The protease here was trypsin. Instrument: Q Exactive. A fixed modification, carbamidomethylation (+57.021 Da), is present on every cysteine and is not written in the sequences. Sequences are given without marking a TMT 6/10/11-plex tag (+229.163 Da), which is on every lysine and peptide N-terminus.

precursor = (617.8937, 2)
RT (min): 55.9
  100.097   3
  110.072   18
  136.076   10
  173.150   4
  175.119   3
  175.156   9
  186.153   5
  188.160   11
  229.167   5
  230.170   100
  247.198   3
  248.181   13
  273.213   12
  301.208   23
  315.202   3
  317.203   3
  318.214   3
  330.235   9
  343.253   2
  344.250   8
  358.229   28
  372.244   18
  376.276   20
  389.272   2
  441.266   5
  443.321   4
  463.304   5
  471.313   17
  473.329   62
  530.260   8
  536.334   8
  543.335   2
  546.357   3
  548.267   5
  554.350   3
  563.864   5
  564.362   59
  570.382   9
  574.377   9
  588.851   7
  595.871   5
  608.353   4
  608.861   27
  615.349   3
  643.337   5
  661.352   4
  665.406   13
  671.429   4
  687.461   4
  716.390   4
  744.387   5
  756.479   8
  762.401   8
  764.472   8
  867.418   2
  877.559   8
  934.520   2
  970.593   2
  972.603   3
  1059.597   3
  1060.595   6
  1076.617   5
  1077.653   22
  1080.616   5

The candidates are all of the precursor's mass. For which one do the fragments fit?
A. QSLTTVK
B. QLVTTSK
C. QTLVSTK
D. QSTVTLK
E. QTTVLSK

Candidate B. Tally of matched b and y ions: 3 for A, 10 for B, 5 for C, 3 for D and 4 for E.

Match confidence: 99%
Ions assigned: cleaved tag (230.170), a1 (330.235), b1 (358.229), y1 (376.276), a2 (443.321), y2 (463.304), b2 (471.313), y3 (564.362), b3 (570.382), y4 (665.406), b4 (671.429), y5 (764.472), y6 (877.559)